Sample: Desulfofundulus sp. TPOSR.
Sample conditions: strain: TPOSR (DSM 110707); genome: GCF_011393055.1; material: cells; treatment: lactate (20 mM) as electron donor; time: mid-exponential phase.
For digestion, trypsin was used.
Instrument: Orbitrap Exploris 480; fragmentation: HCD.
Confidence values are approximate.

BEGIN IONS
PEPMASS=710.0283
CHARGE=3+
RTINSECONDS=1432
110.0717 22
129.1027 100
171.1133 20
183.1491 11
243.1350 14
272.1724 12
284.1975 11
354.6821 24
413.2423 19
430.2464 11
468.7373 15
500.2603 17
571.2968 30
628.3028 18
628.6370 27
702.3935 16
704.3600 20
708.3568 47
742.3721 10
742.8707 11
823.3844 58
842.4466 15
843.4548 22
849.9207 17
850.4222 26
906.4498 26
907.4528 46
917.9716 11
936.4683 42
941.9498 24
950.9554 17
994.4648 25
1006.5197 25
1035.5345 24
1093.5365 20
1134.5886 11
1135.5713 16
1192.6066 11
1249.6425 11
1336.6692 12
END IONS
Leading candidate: KVW(ox)SQFSDVVIDHANNPR
Match confidence: 90%
PTMs: oxidation on W3; Formula: C94H142N28O29; Precursor error: +6.3 ppm; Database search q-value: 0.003; Source protein: Nitrogen fixation protein NifU (SAMN02745219_02249, A0A1M6I8N6); Residues: 15-32; Measured neutral mass: 2127.063 Da
Annotation:
110.0717: imm. H
272.1724: y2
354.6821: y6(2+)
430.2464: b3
468.7373: y8(2+)
500.2603: y4
571.2968: y5
708.3568: y6
742.3721: y13(2+)
742.8707: y13(2+) 13C
823.3844: y7
849.9207: y15(2+)
850.4222: y15(2+) 13C
936.4683: y8
941.9498: y16-H2O(2+)
950.9554: y16(2+)
994.4648: b8
1035.5345: y9
1093.5365: b9
1192.6066: b10
1249.6425: y11
1336.6692: y12